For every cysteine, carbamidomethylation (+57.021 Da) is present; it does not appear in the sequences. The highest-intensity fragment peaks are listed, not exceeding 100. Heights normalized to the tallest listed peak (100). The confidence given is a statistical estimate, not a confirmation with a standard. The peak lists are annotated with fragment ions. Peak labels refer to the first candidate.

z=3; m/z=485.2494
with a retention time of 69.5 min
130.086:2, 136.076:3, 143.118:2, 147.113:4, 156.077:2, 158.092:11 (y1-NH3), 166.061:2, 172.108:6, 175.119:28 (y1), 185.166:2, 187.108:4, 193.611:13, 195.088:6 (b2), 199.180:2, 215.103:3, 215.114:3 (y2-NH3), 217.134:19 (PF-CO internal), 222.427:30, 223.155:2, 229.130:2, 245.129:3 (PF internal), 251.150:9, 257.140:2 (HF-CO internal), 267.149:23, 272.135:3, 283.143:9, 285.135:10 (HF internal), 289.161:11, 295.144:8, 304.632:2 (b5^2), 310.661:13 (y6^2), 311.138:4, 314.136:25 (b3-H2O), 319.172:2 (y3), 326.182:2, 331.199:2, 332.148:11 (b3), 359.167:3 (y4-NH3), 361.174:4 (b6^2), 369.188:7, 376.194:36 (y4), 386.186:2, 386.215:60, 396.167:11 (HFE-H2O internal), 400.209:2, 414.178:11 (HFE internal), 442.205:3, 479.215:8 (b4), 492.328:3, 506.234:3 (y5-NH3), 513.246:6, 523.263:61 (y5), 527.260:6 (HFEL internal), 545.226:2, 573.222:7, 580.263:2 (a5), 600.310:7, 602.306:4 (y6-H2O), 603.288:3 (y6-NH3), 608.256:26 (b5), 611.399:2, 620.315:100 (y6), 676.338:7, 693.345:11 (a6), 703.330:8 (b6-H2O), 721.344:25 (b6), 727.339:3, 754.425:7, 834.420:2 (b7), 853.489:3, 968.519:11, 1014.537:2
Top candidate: GHHFELIPFGSGR, 95% / GHHFELLPFGSGR, 5%
The I/L forms fit the peaks equally well.
Molecular formula: C67H96N20O17
Calculated mass: 1452.7262 Da
Backbone bonds with an ion: 10 of 12
Residues the ladder does not order: G1-H2, S11-G12

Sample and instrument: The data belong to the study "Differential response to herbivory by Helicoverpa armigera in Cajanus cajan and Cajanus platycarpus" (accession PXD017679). Sample organism: Cajanus cajan. enzyme=trypsin. Spectrometer: Q Exactive HF.